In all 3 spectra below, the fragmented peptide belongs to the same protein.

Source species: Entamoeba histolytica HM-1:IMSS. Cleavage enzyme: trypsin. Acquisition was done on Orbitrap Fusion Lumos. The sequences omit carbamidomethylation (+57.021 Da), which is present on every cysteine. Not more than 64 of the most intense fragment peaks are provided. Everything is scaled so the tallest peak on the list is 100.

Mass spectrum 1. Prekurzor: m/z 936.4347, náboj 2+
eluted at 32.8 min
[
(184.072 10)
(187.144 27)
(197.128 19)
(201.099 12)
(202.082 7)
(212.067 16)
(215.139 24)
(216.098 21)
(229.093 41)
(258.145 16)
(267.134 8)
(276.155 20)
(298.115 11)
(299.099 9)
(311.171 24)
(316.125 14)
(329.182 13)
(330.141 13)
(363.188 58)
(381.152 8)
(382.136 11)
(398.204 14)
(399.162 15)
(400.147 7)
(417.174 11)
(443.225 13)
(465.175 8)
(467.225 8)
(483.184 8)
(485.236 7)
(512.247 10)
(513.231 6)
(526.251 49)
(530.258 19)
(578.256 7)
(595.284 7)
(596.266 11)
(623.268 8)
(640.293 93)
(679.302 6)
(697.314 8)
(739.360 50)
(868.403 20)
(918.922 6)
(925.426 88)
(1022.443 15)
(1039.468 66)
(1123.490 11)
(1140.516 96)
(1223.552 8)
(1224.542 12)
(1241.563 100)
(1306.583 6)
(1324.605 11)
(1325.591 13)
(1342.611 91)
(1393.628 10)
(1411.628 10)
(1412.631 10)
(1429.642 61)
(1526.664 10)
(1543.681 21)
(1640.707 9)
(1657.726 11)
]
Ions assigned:
184.072: int NS-H2O
187.144: a(2)
197.128: b(2)-H2O
201.099: int NN-CO
202.082: int NS
215.139: b(2)
216.098: int TN
229.093: int NN
258.145: y(2)-H2O
276.155: y(2)
298.115: int NNS-H2O
311.171: b(3)-H2O
316.125: int NNS
329.182: b(3)
330.141: int TNN
363.188: y(3)
417.174: int TNNS
443.225: b(4)
512.247: b(5)-H2O
513.231: b(5)-NH3
526.251: y(4)
530.258: b(5)
623.268: y(5)-NH3
640.293: y(5)
739.360: y(6)
868.403: y(7)
925.426: y(8)
1022.443: y(9)-NH3
1039.468: y(9)
1123.490: y(10)-NH3
1140.516: y(10)
1223.552: y(11)-H2O
1224.542: y(11)-NH3
1241.563: y(11)
1324.605: y(12)-H2O
1325.591: y(12)-NH3
1342.611: y(12)
1411.628: y(13)-H2O
1412.631: y(13)-H2O isotope
1429.642: y(13)
1526.664: y(14)-NH3
1543.681: y(14)
1640.707: y(15)-NH3
1657.726: y(15)
Best candidate: LTNNSTTTNGEVNYSEK, confident, 99%

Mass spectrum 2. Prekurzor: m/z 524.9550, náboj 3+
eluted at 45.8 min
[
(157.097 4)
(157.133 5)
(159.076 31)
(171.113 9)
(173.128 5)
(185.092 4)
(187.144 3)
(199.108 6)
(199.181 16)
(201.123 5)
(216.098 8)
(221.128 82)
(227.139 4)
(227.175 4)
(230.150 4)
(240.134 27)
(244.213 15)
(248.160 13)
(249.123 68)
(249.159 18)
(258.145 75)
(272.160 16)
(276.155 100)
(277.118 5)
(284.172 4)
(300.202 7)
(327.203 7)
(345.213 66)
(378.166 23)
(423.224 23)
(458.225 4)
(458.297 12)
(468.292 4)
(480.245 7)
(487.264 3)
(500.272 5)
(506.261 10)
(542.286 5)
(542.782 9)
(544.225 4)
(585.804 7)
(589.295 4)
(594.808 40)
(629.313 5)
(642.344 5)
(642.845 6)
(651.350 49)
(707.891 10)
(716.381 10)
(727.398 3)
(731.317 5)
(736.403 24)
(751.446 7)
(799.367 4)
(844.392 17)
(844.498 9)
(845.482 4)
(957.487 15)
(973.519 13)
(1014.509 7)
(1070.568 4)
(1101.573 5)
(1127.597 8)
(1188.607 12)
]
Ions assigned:
159.076: b(2)
230.150: y(2)-H2O
248.160: y(2)
272.160: b(3)
327.203: y(3)-H2O
345.213: y(3)
458.225: int LSQE
458.297: y(4)
487.264: y(8)^2+
500.272: int KEEI
542.286: y(9)-H2O^2+
542.782: y(9)-NH3^2+
585.804: y(10)-H2O^2+
594.808: y(10)^2+
642.344: y(11)-H2O^2+
642.845: y(11)-H2O^2+ isotope
651.350: y(11)^2+
707.891: y(12)^2+
716.381: y(6)
727.398: y(13)-H2O^2+
736.403: y(13)^2+
973.519: y(8)
1101.573: y(9)
1188.607: y(10)
Best candidate: TGLLSQEKEEIPTK, confident, 99%

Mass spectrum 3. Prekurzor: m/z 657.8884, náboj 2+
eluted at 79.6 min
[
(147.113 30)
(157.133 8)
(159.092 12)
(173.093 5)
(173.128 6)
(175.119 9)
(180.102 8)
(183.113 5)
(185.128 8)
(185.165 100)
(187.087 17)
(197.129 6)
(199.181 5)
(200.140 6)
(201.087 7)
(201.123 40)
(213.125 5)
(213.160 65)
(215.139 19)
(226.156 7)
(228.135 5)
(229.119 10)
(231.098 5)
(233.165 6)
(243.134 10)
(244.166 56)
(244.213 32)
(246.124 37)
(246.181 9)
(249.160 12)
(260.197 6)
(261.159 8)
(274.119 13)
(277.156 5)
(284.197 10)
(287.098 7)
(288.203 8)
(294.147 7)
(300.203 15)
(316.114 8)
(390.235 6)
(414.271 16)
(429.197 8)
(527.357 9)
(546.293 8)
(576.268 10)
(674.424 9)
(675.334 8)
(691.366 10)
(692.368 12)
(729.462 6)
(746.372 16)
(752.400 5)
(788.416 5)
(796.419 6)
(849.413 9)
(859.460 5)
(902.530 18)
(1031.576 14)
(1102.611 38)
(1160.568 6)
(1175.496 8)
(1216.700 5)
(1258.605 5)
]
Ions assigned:
147.113: y(1)
157.133: int LA-CO
173.093: int AE-CO
185.128: int LA
185.165: a(2)
201.087: int AE
201.123: int DL-CO
213.160: b(2)
226.156: y(2)-H2O
229.119: int DL
233.165: int LF-CO
244.166: y(2)
261.159: int LF
284.197: b(3)
316.114: int AED
414.271: y(4)
429.197: int LAED
527.357: y(5)
674.424: y(6)
788.416: b(7)
902.530: y(8)
1031.576: y(9)
1102.611: y(10)
Best candidate: VLAEDLFIGIPK, confident, 99%

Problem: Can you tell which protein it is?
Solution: proton-translocating NAD(P)(+) transhydrogenase (EHI_014030, A0A8U0WPM4).

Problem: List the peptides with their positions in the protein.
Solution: LTNNSTTTNGEVNYSEK (529-545), TGLLSQEKEEIPTK (546-559), VLAEDLFIGIPK (560-571).

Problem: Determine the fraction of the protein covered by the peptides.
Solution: Of 1083 residues, they cover 43 (4%).